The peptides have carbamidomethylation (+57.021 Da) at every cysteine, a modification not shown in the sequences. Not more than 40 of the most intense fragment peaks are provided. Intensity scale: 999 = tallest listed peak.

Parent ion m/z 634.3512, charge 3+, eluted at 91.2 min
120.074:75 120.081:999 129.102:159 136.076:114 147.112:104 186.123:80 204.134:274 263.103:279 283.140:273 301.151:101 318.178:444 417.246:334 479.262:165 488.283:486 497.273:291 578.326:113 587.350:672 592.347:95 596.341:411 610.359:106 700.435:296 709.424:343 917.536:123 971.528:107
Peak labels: 147.112 y1 | 204.134 y2 | 318.178 y3 | 417.246 y4 | 488.283 y5 | 587.350 y6 | 700.435 y7 | 497.273 b6 | 610.359 b7 | 709.424 b8 | 971.528 b10 | 129.102 y1-18 | 186.123 y2-18 | 301.151 y3-17 | 479.262 b6-18 | 592.347 b7-18 | 263.103 int FD | 283.140 int PGGA | 120.081 immonium F
Peptide: IPGGATLVFDTELVAVNGK
Certainty: 0.99
Calculated monoisotopic mass: 1900.0306 Da
Error: +0.6 ppm
Matched intensity: 87%
Protein: peptidylprolyl isomerase (FKBP15-2, A0A3Q7I1I2)
Location: 123-141
Protein's organism: Solanum lycopersicum
Neutral mass: 1900.032 Da
Order not shown by the fragments: I1-T6, F9-D10, T11-E12

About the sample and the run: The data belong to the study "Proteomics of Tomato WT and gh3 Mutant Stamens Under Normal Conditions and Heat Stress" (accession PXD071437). The sample originates from Solanum lycopersicum. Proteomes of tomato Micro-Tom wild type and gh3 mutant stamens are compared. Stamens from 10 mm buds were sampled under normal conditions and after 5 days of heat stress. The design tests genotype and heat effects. Conditions of this sample: strain: Micro-Tom; material: stamens from 10 mm floral buds. The digest was prepared with trypsin. Instrument | Q Exactive.